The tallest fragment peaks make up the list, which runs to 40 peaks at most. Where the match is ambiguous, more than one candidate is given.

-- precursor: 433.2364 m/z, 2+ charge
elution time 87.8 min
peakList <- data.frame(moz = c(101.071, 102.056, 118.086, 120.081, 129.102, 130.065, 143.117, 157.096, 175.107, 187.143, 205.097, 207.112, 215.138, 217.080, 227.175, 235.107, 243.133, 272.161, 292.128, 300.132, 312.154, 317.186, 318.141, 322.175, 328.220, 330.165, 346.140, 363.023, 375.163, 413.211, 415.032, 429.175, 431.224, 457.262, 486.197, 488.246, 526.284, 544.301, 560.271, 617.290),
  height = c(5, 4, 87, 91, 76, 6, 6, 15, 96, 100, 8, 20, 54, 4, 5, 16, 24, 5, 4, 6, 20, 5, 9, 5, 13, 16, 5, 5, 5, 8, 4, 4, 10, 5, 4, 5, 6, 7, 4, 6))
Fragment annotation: immonium E 102.056, y_1 118.086, immonium F 120.081, y_2-H2O 157.096, y_2 175.107, a_2 187.143, int(FG) 205.097, int(SF-CO) 207.112, b_2 215.138, int(ES) 217.080, int(IL) 227.175, int(SF) 235.107, int(LE) 243.133, int(SFG) 292.128, int(LES-H2O) 312.154, y_3 322.175, b_3 328.220, int(LES) 330.165, b_4 457.262, b_5-H2O 526.284, b_5 544.301
Proposed sequence: TILESFGV, confident
Modifications: none; Chemical formula: C40H64N8O13; Calculated mass: 864.4593 Da; Precursor mass error: -1.2 ppm; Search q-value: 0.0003; Protein: PsbP C-terminal domain-containing protein (MARPO_0008s0145, A0A2R6XMQ8); Position in protein: 273-280; Taxon: Marchantia polymorpha; Precursor neutral mass: 864.458 Da

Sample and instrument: Species of origin: Marchantia polymorpha. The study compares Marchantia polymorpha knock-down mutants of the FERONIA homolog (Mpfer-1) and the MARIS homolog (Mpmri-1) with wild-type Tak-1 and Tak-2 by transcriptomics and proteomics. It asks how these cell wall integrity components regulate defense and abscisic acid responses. Experimental condition: run type: fraction series; material: thallus with rhizoids; pooled conditions: Tak-1, Tak-2, Mpfer-1, Mpmri-1; extract: strong cation exchange fractionation; fraction: SCX fraction 5. Proteolysis was carried out with trypsin. Recorded with HCD fragmentation (instrument: Q Exactive Plus).